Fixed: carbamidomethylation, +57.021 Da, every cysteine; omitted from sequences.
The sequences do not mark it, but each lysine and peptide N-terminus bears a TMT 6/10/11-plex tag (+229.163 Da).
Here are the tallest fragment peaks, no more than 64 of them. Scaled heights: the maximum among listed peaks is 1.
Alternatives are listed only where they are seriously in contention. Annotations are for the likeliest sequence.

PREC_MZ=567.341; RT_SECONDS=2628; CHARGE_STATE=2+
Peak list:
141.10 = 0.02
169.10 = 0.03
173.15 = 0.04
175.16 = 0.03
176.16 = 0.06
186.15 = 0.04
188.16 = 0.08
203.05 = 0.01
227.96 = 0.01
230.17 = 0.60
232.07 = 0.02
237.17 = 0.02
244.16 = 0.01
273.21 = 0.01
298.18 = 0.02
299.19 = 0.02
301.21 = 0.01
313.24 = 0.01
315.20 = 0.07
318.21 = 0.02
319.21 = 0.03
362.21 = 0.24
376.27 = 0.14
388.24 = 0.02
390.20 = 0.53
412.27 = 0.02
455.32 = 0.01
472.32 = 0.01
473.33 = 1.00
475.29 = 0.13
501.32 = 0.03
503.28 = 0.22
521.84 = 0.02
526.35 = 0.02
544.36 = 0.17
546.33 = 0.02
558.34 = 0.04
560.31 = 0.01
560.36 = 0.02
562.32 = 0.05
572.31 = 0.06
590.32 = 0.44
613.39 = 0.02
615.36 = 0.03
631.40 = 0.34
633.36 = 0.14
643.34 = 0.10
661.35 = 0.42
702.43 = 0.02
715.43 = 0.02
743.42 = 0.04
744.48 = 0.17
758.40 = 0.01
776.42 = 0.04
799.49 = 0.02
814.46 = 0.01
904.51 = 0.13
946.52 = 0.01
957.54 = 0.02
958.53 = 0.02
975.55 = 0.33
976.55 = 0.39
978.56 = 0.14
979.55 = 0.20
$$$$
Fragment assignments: y1 +K at 376.27, y2 +P at 473.33, y3 +A at 544.36, b4 at 590.32, b5 +A at 661.35, b6 +P at 758.40, y2-H2O at 455.32, y3-H2O at 526.35, b4-H2O at 572.31, b5-H2O at 643.34, a4 at 562.32, a5 at 633.36, cleaved tag at 230.17
Suggested sequence: MSAAAPK, 70%

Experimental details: Taxon: Drosophila melanogaster. Sample conditions: material: embryos; time: 18-24 h after egg laying; extract: anti-HA immunoprecipitation; mixed conditions: BRWD3-HA IP and Oregon-R control IP, 3 replicates each. Proteins were cut into peptides with trypsin. Acquisition details: instrument Orbitrap Fusion, fragmentation HCD.